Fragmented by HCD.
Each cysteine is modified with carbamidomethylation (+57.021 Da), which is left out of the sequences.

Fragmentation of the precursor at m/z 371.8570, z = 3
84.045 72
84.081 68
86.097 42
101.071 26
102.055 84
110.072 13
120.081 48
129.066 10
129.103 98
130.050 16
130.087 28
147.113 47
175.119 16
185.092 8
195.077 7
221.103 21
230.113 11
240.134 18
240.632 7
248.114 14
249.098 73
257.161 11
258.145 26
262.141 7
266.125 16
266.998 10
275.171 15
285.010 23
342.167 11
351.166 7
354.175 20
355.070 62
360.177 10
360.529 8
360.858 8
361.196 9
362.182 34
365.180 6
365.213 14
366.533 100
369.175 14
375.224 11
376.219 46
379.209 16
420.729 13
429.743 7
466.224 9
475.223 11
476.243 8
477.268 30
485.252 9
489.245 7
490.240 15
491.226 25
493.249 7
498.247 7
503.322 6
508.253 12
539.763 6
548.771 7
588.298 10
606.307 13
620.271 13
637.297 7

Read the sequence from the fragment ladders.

The precursor's neutral mass is 1112.549 Da, given m/z 371.8570 and charge 3+.

Start at 19.018 (water plus a proton) and follow the y series from the C-terminus:
y1 147.113: +128.095 = K
y2 275.171: +128.058 = Q
y3 376.219: +101.048 = T
y4 477.268: +101.049 = T
y5 606.307: +129.039 = E
Last y ion to MH+: 507.25 = a stretch of undetermined residues

Here is the b series, read from the N-terminus and starting from a proton (1.007):
b2 266.125: +265.118 = maybe H + Q; order not shown
b3 379.209: +113.084 = L/I
b4 508.253: +129.044 = E
b5 637.297: +129.044 = E

Together the steps give [265.118 Da]LEETTQK, with each open stretch written as its mass. Each L may be isoleucine.

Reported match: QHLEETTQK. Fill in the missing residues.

265.118 Da is QH, whose residues add up to 265.117.
Whole peptide: calculated 1112.546 Da, measured 1112.549.

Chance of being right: 99%
Assigned peaks: 147.113 y1 +K, 275.171 y2 +Q, 376.219 y3 +T, 477.268 y4 +T, 606.307 y5 +E, 493.249 y8^2 +HLE, 266.125 b2 +QH, 379.209 b3 +L, 508.253 b4 +E, 637.297 b5 +E, 129.103 y1-H2O, 130.087 y1-NH3, 257.161 y2-H2O, 258.145 y2-NH3, 588.298 y5-H2O, 248.114 b2-H2O, 249.098 b2-NH3, 361.196 b3-H2O, 362.182 b3-NH3, 490.240 b4-H2O, 491.226 b4-NH3, 620.271 b5-NH3, 475.223 b8-H2O^2, 101.071 a1, 84.045 immonium E-H2O, 84.081 immonium K-NH3, 86.097 immonium L/I, 102.055 immonium E, 110.072 immonium H